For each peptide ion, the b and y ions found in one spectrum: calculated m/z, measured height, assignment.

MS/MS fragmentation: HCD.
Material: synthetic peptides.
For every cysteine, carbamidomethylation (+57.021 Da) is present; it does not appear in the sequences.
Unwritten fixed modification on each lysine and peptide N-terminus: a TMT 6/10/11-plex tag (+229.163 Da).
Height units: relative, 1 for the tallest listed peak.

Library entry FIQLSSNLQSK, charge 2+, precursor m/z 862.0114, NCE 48
376.276 <0.12> <y1>
377.239 <1.00> <b1>
463.308 <0.14> <y2>
490.323 <0.31> <b2>
591.366 <0.04> <y3>
618.381 <0.26> <b3>
704.450 <0.03> <y4>
731.465 <0.05> <b4>
818.493 <0.04> <y5>
905.525 <0.02> <y6>
1019.572 <0.02> <b7>

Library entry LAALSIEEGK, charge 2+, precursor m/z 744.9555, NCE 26
343.254 <0.73> <b1>
376.276 <0.18> <y1>
414.291 <0.64> <b2>
433.297 <0.73> <y2>
485.328 <0.73> <b3>
562.340 <0.45> <y3>
598.413 <0.82> <b4>
685.445 <0.45> <b5>
691.382 <0.64> <y4>
798.529 <0.27> <b6>
804.466 <0.27> <y5>
891.498 <1.00> <y6>
927.571 <0.36> <b7>
1004.583 <0.55> <y7>
1056.614 <0.45> <b8>
1075.620 <0.55> <y8>
1146.657 <0.73> <y9>

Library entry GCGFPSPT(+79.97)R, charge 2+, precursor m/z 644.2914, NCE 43
175.119 <0.53> <y1>
287.192 <0.18> <b1>
447.222 <0.18> <b2>
504.244 <0.72> <b3>
651.312 <1.00> <b4>
748.365 <0.05> <b5>
835.397 <0.27> <b6>

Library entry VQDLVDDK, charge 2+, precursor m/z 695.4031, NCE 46
329.239 <0.44> <b1>
376.276 <0.51> <y1>
457.297 <0.20> <b2>
491.303 <0.22> <y2>
572.324 <1.00> <b3>
606.330 <0.12> <y3>
685.408 <0.14> <b4>
705.398 <0.05> <y4>
784.477 <0.04> <b5>
818.482 <0.05> <y5>
899.504 <0.04> <b6>
933.509 <0.02> <y6>
1014.531 <0.03> <b7>